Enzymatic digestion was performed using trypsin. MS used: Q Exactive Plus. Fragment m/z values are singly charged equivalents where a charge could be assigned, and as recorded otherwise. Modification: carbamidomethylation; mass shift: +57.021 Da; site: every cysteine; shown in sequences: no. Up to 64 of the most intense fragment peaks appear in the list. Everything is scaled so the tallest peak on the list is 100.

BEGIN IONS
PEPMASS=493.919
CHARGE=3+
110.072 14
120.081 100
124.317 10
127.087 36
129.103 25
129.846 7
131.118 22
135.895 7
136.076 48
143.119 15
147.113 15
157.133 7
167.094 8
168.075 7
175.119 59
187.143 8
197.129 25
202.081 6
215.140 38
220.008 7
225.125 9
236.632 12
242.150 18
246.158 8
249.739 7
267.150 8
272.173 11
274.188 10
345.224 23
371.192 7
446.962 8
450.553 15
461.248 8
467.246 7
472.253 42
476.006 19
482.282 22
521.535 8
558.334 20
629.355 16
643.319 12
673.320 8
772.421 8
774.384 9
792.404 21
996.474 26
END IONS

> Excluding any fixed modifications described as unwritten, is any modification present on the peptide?
Yes, the peptide carries oxidation on M6.

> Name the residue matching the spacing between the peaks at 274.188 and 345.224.
Gap 71.036: alanine (A), residue mass 71.037.

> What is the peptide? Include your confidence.
IQEIGM(ox)YFHAVR, almost certain, 99%

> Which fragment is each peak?
110.072 → immonium H
120.081 → immonium F
136.076 → immonium Y
175.119 → y1
225.125 → b2-NH3
242.150 → b2
274.188 → y2
345.224 → y3
371.192 → b3
467.246 → b4-NH3
482.282 → y4
629.355 → y5
996.474 → y8

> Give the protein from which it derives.
2-oxoglutarate carboxylase large subunit (cfiA, A0A072ZGL4), residues 269 to 280; the same sequence is also encoded elsewhere (other genes: 3).

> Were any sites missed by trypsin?
No.

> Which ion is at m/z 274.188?
The annotation at m/z 274.188 is y2, which stands for the last 2 residues (VR), charge 1+.

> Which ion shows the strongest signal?
The ion at m/z 120.081 is immonium F, corresponding to the immonium ion of phenylalanine.